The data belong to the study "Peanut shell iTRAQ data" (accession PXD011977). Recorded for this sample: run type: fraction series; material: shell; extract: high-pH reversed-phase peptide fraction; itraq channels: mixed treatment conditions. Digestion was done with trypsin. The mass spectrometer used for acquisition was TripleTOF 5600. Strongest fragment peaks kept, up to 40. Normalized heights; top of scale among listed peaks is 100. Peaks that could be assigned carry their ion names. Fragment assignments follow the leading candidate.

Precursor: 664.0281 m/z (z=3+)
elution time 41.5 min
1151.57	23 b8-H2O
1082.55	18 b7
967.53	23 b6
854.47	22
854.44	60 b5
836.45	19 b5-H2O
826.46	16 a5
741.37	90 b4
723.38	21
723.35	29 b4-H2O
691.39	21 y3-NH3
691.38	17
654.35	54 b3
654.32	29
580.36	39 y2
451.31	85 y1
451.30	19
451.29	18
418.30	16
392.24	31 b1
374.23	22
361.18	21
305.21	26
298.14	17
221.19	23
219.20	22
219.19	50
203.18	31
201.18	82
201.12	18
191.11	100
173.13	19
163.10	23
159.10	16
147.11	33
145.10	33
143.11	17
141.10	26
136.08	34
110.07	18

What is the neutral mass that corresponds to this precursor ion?
1989.062 Da, calculated as (m/z − 1.00728) × 3.

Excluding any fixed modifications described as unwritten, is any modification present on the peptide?
Yes, an iTRAQ 8-plex tag on the N-terminus and an iTRAQ 8-plex tag on K12.

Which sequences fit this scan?
1. [iTRAQ8plex]-SFDSLLDSLQEK[iTRAQ8plex] (prob. 99%)

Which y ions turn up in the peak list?
y1 and y2.

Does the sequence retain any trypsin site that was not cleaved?
No missed cleavages.